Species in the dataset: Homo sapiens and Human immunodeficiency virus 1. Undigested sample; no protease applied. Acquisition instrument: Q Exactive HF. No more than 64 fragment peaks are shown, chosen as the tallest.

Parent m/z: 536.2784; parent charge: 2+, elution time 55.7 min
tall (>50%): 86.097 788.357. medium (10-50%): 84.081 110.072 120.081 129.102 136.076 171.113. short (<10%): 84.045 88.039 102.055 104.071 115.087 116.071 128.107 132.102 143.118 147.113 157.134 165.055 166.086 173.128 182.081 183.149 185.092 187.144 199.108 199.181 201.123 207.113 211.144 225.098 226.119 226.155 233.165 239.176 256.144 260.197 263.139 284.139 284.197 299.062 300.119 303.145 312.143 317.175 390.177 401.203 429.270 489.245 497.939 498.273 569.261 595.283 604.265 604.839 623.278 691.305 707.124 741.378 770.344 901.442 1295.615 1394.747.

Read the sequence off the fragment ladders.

Precursor at m/z 536.2784 and 2+, hence neutral mass 1070.542 Da.

y series, reading in from the C-terminus, initial value water plus a proton (19.018):
y1 166.086: +147.068 = F
y2 303.145: +137.059 = H
y3 390.177: +87.032 = S
y4 489.245: +99.068 = V
y6 691.305: +202.060 = possibly A + M, or C + V, or D + S
y7 788.357: +97.052 = P
y8 901.442: +113.085 = L/I
Last y ion to whole peptide (MH+): 170.11 = possibly A + V, or G + L/I

From the N-terminus, the b series, with one proton (1.007) as its origin:
b2 171.113: +170.106 = possibly A + V, or G + L/I
b3 284.197: +113.084 = L/I

Result: {170.106}LP{202.060}VSHF, incomplete where a mass is shown. Any L could be I.

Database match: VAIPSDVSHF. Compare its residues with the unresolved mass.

170.106 = VA (calculated 170.106)
202.060 = SD (calculated 202.059)
Total: 1070.540 Da calculated, 1070.542 Da from the precursor.

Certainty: very high
Peak labels: 166.086 y1, 303.145 y2, 390.177 y3, 489.245 y4, 691.305 y6, 788.357 y7, 901.442 y8, 171.113 b2, 284.197 b3, 770.344 y7-H2O, 143.118 a2, 183.149 IP-CO internal, 185.092 PS internal, 211.144 IP internal, 225.098 SH internal, 300.119 PSD internal, 623.278 PSDVSH internal, 86.097 Imm-L/I, 88.039 Imm-D, 110.072 Imm-H, 120.081 Imm-F